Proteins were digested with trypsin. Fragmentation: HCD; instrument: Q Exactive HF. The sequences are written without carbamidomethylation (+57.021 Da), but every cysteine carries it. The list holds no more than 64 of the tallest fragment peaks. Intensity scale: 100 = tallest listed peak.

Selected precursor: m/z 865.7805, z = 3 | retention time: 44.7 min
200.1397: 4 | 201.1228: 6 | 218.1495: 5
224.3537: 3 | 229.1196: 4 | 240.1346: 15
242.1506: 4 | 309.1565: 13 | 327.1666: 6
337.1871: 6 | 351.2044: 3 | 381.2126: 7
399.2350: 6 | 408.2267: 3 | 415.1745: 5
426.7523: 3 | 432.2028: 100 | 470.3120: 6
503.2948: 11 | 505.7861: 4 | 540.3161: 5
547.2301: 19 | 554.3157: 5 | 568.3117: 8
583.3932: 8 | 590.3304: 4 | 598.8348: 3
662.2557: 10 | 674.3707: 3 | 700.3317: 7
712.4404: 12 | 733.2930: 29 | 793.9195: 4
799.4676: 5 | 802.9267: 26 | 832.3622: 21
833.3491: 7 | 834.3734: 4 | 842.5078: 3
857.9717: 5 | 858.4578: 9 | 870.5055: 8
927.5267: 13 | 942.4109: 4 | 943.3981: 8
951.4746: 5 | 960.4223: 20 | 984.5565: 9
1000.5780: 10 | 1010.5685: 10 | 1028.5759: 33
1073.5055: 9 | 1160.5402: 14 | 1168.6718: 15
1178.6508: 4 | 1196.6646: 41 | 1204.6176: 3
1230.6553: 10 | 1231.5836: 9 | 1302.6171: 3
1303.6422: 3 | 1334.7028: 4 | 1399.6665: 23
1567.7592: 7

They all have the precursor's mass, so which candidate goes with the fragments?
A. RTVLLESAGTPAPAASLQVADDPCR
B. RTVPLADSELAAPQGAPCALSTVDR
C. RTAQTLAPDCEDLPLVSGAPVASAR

The answer is A. Matched b and y ions stand at 22 for A, 1 for B and 2 for C.

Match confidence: confident, 99%
Labelled peaks:
432.2028  y3
1196.6646  b12
1028.5759  b10
733.2930  y6
1399.6665  y13
832.3622  y7
960.4223  y8
547.2301  y4
240.1346  int APA
1168.6718  a12
1160.5402  y10
927.5267  b9
712.4404  b6
1010.5685  b10-H2O
662.2557  y5
1000.5780  a10
1231.5836  y11
1073.5055  y9
943.3981  y8-NH3
583.3932  b5
568.3117  int PAASLQ
870.5055  b8
1567.7592  y15
700.3317  y13(2+)
327.1666  int AGTP
337.1871  int PAPA
201.1228  int TV
470.3120  b4
799.4676  b7
415.1745  y3-NH3
554.3157  b11-H2O(2+)
1178.6508  b12-H2O
242.1506  int LQ
942.4109  y8-H2O
505.7861  b10-H2O(2+)
842.5078  a8
408.2267  int PAPAA
426.7523  b8-H2O(2+)
598.8348  b12(2+)
1302.6171  y12
674.3707  b14-NH3(2+)